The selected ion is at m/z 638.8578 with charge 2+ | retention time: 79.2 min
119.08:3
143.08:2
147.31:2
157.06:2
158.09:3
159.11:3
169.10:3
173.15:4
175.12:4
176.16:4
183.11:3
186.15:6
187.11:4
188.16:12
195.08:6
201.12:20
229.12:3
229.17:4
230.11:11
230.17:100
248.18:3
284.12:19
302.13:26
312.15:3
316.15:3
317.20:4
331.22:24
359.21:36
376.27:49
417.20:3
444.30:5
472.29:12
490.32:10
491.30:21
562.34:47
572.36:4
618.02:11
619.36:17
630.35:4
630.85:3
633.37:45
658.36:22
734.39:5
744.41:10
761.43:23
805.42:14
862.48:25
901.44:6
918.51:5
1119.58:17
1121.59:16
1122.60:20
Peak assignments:
230.17  intact tag
331.22  a1
359.21  b1
376.27  y1
444.30  a2
472.29  b2
490.32  y2
619.36  y3
658.36  b4
734.39  y4
805.42  y5
901.44  b6
918.51  y6
Top hit: (+229.16)-ELADENK(+229.16)
Confidence in the match: near certain, 99%
Elemental formula: C49[13C]8H95N11[15N]2O19
Share of listed intensity explained: 43%
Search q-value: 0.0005

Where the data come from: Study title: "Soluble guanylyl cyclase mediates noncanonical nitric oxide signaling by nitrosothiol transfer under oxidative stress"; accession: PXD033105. Species listed for the study: Mus musculus and Rattus norvegicus. For digestion, trypsin was used. Recorded on Q Exactive HF.